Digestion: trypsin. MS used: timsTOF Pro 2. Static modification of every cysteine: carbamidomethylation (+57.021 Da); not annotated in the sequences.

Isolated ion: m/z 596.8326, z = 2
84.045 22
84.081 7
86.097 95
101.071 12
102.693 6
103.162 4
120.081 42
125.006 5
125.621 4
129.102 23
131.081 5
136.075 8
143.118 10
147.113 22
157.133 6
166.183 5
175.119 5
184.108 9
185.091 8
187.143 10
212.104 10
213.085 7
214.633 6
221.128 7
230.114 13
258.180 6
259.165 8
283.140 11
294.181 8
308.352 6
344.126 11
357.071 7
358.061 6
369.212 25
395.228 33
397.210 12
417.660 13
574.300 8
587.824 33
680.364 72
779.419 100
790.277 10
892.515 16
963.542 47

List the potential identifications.
QTAIVGVETFK - 0.99

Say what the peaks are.
84.045 is immonium E-H2O, 84.081 is immonium K-NH3, 86.097 is immonium L/I, 101.071 is a1, 120.081 is immonium F, 129.102 is y1-H2O, 147.113 is y1, 212.104 is b2-H2O, 213.085 is b2-NH3, 230.114 is b2, 283.140 is b3-H2O, 294.181 is y2, 395.228 is y3, 397.210 is b4-NH3, 587.824 is prec-H2O++, 680.364 is y6, 779.419 is y7, 892.515 is y8, 963.542 is y9

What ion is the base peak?
You are looking at y7 at m/z 779.419, which corresponds to the last 7 residues (VGVETFK), charge 1+.